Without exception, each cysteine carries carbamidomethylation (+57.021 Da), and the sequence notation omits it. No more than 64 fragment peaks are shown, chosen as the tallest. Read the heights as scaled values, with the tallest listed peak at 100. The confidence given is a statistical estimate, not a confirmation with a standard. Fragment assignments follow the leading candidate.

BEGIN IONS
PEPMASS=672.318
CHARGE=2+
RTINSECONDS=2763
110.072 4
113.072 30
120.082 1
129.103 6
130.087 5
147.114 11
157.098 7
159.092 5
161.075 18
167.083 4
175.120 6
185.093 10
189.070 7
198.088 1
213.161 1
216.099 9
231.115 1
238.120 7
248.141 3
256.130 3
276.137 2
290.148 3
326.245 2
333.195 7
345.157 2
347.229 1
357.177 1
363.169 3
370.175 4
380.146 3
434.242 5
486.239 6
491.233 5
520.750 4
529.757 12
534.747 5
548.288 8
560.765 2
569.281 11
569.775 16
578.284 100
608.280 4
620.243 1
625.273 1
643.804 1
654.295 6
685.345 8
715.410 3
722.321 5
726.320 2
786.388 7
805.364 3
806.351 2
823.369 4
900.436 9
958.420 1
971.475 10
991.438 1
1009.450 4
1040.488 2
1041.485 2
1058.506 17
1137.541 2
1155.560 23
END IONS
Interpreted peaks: y(1) +K at 147.114, y(2) +W at 333.195, y(3) +T at 434.242, y(4) +N at 548.288, y(5) +H at 685.345, y(6) +T at 786.388, y(7) +N at 900.436, y(8) +A at 971.475, y(8)(2+) at 486.239, y(9) +S at 1058.506, y(9)(2+) at 529.757, y(10) +P at 1155.560, y(10)(2+) at 578.284, y(11)(2+) +M at 643.804, b(2) +GM at 189.070, y(1)-18 at 129.103, y(1)-17 at 130.087, y(9)-18 at 1040.488, y(9)-17 at 1041.485, y(9)-18(2+) at 520.750, y(10)-18 at 1137.541, y(10)-18(2+) at 569.281, y(10)-17(2+) at 569.775, a(2) at 161.075, int PS-28 at 157.098, int PS-18 at 167.083, int PS at 185.093, int NT-18 at 198.088, int NT at 216.099, int PSA-18 at 238.120, int PSA at 256.130, int PSAN at 370.175, int PSANTH at 608.280, immonium H at 110.072, immonium W at 159.092
Hits:
#1 GMPSANTHNTWK: 99%
Formula: C57H86N18O18S
Calculated monoisotopic mass: 1342.6088 Da
Matched intensity: 78%
Organism: Homo sapiens
Observed mass: 1342.621 Da

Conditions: Sample: Homo sapiens. Ions fragmented via HCD.